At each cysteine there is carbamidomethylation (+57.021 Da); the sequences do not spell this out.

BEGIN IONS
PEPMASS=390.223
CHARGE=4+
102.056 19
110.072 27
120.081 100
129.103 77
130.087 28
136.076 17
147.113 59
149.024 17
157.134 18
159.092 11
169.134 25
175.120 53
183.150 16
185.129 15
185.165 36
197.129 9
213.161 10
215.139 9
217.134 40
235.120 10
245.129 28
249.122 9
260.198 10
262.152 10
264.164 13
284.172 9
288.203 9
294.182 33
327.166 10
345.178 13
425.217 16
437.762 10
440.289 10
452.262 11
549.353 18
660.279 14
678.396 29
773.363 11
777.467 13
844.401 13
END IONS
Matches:
1. TKDPIEPVEFVKR 0.99
Modifications: none; Chemical formula: C71H116N18O21; Explained intensity: 30%; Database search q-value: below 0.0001; Protein: THUMP domain-containing protein (NCU02385, Q7S4P9); Species: Neurospora crassa; Observed mass: 1556.863 Da
Interpreted peaks: 175.120 y1 | 549.353 y4 | 678.396 y5 | 777.467 y6 | 437.762 y7^2+ | 345.178 b3 | 327.166 b3-18 | 102.056 imm. E | 120.081 imm. F

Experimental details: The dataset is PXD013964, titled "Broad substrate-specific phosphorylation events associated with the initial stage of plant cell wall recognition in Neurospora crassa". Taxonomy: Neurospora crassa. Sample details: strain: FGSC 2489; genotype: wild type; medium: Vogel's salts, pre-grown on 2% sucrose; treatment: D-xylose; dose: 2 mM; time: 2 minute. Digested with trypsin. Measurements were performed with Q Exactive as the instrument.